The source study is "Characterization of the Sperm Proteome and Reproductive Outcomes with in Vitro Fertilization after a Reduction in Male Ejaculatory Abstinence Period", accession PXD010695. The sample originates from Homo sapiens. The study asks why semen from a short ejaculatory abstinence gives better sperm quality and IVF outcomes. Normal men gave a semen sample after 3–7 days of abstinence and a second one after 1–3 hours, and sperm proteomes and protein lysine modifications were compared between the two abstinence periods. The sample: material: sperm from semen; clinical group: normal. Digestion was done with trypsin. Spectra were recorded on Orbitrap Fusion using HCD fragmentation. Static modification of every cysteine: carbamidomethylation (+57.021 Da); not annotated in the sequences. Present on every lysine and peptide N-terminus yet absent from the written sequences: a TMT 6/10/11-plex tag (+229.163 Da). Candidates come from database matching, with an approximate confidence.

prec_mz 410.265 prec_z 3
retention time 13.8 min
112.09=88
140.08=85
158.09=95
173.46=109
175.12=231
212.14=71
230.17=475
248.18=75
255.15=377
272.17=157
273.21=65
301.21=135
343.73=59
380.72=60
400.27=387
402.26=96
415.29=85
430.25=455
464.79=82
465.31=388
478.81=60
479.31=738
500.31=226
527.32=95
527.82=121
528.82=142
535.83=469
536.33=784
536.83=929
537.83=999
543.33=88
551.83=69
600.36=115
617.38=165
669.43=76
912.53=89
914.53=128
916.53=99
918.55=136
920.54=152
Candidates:
1. AELGKPR, 99%
PTMs: only the fixed ones
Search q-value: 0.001
Observed mass: 1227.773 Da
Residues the ladder does not order: none
Peak labels: {"imm(R-NH3)": 112.09, "y1-NH3": 158.09, "y1": 175.12, "cleaved tag": 230.17, "y2-NH3": 255.15, "y2": 272.17, "a1": 273.21, "b1": 301.21, "y4++": 343.73, "y5++": 400.27, "a2": 402.26, "b2": 430.25, "y6++": 464.79, "b5++": 479.31, "b3": 543.33, "b4": 600.36, "y4-NH3": 669.43}